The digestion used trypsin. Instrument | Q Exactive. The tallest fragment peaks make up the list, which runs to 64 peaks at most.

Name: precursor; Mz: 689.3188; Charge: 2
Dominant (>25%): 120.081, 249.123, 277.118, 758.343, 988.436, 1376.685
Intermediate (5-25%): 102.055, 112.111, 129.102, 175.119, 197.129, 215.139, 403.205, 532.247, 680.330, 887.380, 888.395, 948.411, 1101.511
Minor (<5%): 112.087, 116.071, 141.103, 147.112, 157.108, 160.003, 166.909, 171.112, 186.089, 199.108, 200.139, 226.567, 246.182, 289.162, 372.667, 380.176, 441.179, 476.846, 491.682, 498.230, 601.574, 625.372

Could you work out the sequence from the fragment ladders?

Precursor (2+) at m/z 689.3188: neutral mass 1376.623 Da.

y fragments, read from the C-terminus, starting with one water and one proton (19.018):
y1 175.119: +156.101 = R
y 289.162: +114.043 = perhaps N, or G + G
y 403.205: +114.043 = N
y 532.247: +129.042 = E
y 758.343: +226.096 = a gap that may be E + P (this step gives no order)
y 887.380: +129.037 = E
y 988.436: +101.056 = T
y 1101.511: +113.075 = L/I
Gap between the last y ion and the whole peptide (MH+): 276.12 = a gap that may be E + F (this step gives no order)

Putting the steps together: <276.12>LTE<226.096>EN<114.043>R. This is not a full sequence. L = Leu or Ile.

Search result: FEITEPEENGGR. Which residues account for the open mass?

The gap of 276.12 is FE, calculated 276.111.
The gap of 226.096 is PE, calculated 226.095.
The gap of 114.043 is GG, calculated 114.043.
The peptide's calculated mass is 1376.621 Da.

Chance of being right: 0.99
Annotation: 102.055 = immonium E, 112.087 = immonium R-NH3, 120.081 = immonium F, 157.108 = y1-H2O, 175.119 = y1, 197.129 = int(IT-H2O), 215.139 = int(IT), 249.123 = a2, 277.118 = b2, 289.162 = y3, 403.205 = y4, 532.247 = y5, 758.343 = y7, 887.380 = y8, 988.436 = y9, 1101.511 = y10